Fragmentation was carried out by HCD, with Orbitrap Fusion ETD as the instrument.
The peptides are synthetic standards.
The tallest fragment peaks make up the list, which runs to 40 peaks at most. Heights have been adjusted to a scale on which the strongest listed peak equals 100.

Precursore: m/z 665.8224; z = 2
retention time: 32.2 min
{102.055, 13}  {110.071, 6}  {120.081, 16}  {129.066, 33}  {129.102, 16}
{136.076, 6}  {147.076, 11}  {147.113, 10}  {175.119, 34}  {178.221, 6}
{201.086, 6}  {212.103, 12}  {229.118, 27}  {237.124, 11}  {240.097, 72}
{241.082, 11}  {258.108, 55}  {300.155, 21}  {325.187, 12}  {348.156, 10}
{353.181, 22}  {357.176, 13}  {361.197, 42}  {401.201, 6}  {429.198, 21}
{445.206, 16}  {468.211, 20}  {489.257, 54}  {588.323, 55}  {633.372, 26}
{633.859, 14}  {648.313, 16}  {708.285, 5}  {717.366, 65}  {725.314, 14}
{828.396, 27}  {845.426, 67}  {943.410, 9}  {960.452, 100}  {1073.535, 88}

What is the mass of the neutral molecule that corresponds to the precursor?
Neutral mass: 1329.630 Da; formula: (m/z − 1.00728) × 2.

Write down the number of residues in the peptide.
Length: 10 residues.

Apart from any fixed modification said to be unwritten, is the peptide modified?
Modifications to report: none.

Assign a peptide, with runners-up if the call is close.
EQLDQEVQWR - confident

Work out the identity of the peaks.
y7 (960.452) | y8 (1073.535) | b2-H2O (240.097) | y6 (845.426) | y5 (717.366) | b2 (258.108) | y4 (588.323) | y3 (489.257) | y2 (361.197) | y1 (175.119) | int LD (229.118) | y6-NH3 (828.396) | b3-H2O (353.181) | b4-H2O (468.211) | b6-H2O (725.314) | a1 (102.055) | int QLD (357.176) | b2-NH3 (241.082)

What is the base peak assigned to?
m/z 960.452 is y7: the last 7 residues (DQEVQWR), charge 1+.

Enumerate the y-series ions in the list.
y1, y2, y3, y4, y5, y6, y7 and y8.

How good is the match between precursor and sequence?
Theory gives m/z 665.8229; the error is then -0.8 ppm.

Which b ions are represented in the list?
b2.